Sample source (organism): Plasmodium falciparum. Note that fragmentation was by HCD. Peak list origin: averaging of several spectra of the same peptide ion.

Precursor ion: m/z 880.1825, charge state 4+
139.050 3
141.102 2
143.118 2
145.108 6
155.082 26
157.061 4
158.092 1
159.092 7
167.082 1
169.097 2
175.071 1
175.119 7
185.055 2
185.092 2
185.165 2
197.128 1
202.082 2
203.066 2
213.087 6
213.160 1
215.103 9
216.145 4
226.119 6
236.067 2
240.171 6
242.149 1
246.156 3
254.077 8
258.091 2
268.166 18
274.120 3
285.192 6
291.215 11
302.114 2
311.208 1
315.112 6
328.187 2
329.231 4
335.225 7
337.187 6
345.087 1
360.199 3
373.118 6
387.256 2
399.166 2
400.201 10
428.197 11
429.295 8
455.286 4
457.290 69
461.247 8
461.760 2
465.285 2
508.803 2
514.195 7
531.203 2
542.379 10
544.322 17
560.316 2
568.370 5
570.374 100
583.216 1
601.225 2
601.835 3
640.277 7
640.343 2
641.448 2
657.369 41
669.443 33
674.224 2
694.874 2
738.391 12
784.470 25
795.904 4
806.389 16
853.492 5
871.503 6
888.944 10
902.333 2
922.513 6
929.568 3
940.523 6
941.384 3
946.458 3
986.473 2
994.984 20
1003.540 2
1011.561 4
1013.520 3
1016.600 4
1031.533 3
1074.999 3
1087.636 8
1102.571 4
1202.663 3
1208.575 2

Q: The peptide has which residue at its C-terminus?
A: Arginine, written R.

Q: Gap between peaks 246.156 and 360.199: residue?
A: The residue matching the gap of 114.043 is asparagine (N), residue mass 114.043.

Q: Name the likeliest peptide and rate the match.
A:
#1 [iTRAQ4plex]-ALGALVDSC[Carbamidomethyl]APGLC[Carbamidomethyl]PDWDSWDASK[iTRAQ4plex]PVTNAR (0.99)

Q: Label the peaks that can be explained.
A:
175.119 y1
246.156 y2
360.199 y3
461.247 y4
560.316 y5
657.369 y6
929.568 y7
465.285 y7++
1016.600 y8
508.803 y8++
1087.636 y9
544.322 y9++
1202.663 y10
601.835 y10++
694.874 y11++
738.391 y12++
795.904 y13++
888.944 y14++
946.458 y15++
994.984 y16++
1074.999 y17++
1208.575 y20++
216.145 b1
329.231 b2
457.290 b4
570.374 b5
669.443 b6
784.470 b7
871.503 b8
1031.533 b9
1102.571 b10
158.092 y1-NH3
640.343 y6-NH3
986.473 y16-NH3++
853.492 b8-H2O
1013.520 b9-H2O
429.295 a4
542.379 a5
641.448 a6
1003.540 a9
141.102 int AP-CO
155.082 int PG
169.097 int AP
175.071 int DS-CO
185.055 int DS-H2O
185.092 int PD-CO
185.165 int LV-CO
197.128 int PV
203.066 int DS
213.087 int PD
213.160 int LV
215.103 int VD
226.119 int APG
242.149 int LGA
258.091 int C[Carbamidomethyl]P
268.166 int PGL
274.120 int LC[Carbamidomethyl]
302.114 int DW
328.187 int LVD
373.118 int C[Carbamidomethyl]PD
399.166 int PDW
428.197 int PGLC[Carbamidomethyl]
514.195 int PDWD
601.225 int PDWDS
640.277 int PGLC[Carbamidomethyl]PD
159.092 imm W
145.108 cleaved tag